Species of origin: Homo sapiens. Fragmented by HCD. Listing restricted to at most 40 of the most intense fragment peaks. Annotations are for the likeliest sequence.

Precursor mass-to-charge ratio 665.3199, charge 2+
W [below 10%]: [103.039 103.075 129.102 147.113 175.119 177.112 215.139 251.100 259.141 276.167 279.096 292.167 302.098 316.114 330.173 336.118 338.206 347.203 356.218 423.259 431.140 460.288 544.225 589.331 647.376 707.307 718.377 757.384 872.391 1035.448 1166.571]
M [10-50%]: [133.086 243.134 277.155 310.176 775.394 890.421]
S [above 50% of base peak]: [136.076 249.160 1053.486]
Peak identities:
  175.119 y1 +R
  276.167 y2 +T
  347.203 y3 +A
  460.288 y4 +I
  589.331 y5 +E
  718.377 y6 +E
  775.394 y7 +G
  890.421 y8 +D
  1053.486 y9 +Y
  1166.571 y10 +L
  277.155 b2 +YL
  757.384 y7-H2O
  249.160 a2
  215.139 internal EI-CO
  243.134 internal EI
  251.100 internal YD-CO
  279.096 internal YD
  302.098 internal DGE
  316.114 internal GEE
  336.118 internal YDG
  431.140 internal DGEE
  136.076 imm. Y
ID: YLYDGEEIATR
Estimated probability: 99%
Mods: none
Error: +0.3 ppm
Matched intensity: 83%
Cleavages seen: 10 of 10
Protein: Bile salt-activated lipase (CEL, P19835)
Location: 143-153
Species: Homo sapiens
Precursor neutral mass: 1328.625 Da